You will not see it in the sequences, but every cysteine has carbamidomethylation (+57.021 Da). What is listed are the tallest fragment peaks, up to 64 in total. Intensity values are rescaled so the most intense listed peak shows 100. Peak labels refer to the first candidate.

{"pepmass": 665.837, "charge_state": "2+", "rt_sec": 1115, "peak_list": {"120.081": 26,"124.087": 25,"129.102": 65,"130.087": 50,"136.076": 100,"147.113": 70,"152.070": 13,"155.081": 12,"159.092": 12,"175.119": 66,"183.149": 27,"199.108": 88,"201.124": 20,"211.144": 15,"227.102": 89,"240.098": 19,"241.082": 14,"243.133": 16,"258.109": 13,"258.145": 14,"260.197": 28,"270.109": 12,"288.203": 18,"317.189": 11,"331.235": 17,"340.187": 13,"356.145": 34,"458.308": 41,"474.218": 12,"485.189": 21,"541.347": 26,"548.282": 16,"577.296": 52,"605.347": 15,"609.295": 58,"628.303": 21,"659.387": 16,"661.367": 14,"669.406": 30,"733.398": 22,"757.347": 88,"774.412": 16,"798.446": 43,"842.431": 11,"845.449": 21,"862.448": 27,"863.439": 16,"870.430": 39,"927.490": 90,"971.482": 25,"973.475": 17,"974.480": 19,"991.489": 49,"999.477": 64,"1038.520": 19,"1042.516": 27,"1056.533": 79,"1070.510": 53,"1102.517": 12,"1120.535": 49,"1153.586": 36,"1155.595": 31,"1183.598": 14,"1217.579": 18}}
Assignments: y(1) at 175.119, y(2) at 288.203, y(4) at 458.308, y(5) at 605.347, y(6) at 733.398, y(7) at 862.448, y(8) at 991.489, y(9) at 1120.535, y(10) at 1217.579, y(10)^2 at 609.295, b(2) at 211.144, b(3) at 340.187, y(5)-CH4SO at 541.347, y(6)-CH4SO at 669.406, y(7)-CH4SO at 798.446, y(8)-CH4SO at 927.490, y(8)-H2O at 973.475, y(9)-CH4SO at 1056.533, y(9)-H2O at 1102.517, y(10)-CH4SO at 1153.586, y(10)-CH4SO^2 at 577.296, a(2) at 183.149, int PEE at 356.145, int PEEE at 485.189, y(8)-H2O iso1 at 974.480
Suggested sequence: IPEEEQM(+15.99)GLLR
Posterior probability: 0.99
Chemical formula: C56H95N15O20S
Backbone bonds with an ion: 9 of 10
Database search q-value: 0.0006
Protein match: Myosin-9 (MYH9, P35579)
Precursor neutral mass: 1329.659 Da
Specificity: one end was not made by the enzyme

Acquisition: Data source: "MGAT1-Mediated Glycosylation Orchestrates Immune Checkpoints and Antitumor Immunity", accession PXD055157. The sample is from Homo sapiens. The sample: strain: MDA-MB-468; material: cell lysate; extract: anti-Flag immunopurification, on-bead digest. Proteins were digested with trypsin. Precursors were fragmented using HCD; instrument: Q Exactive Plus.